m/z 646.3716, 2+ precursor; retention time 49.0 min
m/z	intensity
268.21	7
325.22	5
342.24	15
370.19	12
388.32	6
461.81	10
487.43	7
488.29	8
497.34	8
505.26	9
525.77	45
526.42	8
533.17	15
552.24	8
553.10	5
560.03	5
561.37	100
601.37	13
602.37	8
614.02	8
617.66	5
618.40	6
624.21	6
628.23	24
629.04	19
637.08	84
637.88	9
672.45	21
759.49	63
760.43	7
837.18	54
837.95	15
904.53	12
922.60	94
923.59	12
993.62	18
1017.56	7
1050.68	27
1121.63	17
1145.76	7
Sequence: GLAGAYSANVLKK
Posterior probability: 0.99
Modifications: none
Precursor error: -0.7 ppm
Bond coverage: 11 of 12
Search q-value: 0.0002
Taxon: Staphylococcus aureus
Neutral mass: 1290.729 Da
Order not shown by the fragments: G1-L2
Peak assignments: y3 +LKK = 388.32, y4 +V = 487.43, y5 +N = 601.37, y6 +A = 672.45, y7 +S = 759.49, y8 +Y = 922.60, y8^2 = 461.81, y9 +A = 993.62, y9^2 = 497.34, y10 +G = 1050.68, y10^2 = 525.77, y11 +A = 1121.63, y11^2 = 561.37, b5 = 370.19, b6 +Y = 533.17, b11 = 1017.56, b12 +K = 1145.76, y9-H2O^2 = 488.29, a5 = 342.24, a6 = 505.26, b10 or y8-H2O = 904.53, prec-H2O^2 = 637.08, y7+i = 760.43, y8+i = 923.59

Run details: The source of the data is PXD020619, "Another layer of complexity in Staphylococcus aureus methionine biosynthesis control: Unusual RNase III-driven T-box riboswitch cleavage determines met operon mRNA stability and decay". The origin of the sample is Staphylococcus aureus subsp. aureus str. Newman. The proteins underwent trypsin digestion. The method of fragmentation was CID. Low-resolution MS/MS; allow 0.5 m/z on fragment masses.